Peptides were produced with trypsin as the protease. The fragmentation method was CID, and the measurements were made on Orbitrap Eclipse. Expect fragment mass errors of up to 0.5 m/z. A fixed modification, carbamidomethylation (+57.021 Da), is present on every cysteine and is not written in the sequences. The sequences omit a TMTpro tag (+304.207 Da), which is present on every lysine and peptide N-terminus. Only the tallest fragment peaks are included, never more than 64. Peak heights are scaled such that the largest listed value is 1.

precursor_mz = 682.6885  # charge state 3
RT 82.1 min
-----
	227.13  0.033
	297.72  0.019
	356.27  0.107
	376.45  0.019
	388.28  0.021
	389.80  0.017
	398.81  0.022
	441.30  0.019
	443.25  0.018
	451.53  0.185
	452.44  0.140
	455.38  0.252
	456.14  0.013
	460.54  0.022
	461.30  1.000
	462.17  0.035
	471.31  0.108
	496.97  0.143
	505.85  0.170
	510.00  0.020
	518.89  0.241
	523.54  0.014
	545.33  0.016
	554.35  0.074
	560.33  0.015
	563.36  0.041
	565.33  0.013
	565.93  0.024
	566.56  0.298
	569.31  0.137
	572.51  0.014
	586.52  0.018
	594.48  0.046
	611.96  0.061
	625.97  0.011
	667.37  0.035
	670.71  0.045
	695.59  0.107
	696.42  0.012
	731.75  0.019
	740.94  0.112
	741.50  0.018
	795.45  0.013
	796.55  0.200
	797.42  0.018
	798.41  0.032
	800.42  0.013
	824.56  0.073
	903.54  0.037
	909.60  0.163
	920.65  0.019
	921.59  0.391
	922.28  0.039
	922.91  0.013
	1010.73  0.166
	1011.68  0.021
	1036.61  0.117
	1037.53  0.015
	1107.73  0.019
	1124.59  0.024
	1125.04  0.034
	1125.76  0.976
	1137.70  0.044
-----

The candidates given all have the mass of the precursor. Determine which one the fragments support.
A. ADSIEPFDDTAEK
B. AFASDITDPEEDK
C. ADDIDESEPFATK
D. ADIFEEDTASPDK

Option B.

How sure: 99%
Marked peaks:
461.30  y5^2
1125.76  b8
921.59  y5
566.56  y2
455.38  b6^2
518.89  y6^2
796.55  b5
451.53  y1
505.85  b7^2
1010.73  b7
909.60  b6
496.97  b7-H2O^2
569.31  y7^2
1036.61  y6
740.94  b11^2
695.59  y3
554.35  b8-H2O^2
824.56  y4
611.96  b9^2
594.48  b3
1137.70  y7
563.36  b8^2
903.54  y5-H2O
667.37  b10-H2O^2
798.41  b12^2
398.81  b5^2
1011.68  b7 isotope
797.42  b5 isotope
1037.53  y6 isotope
696.42  y3 isotope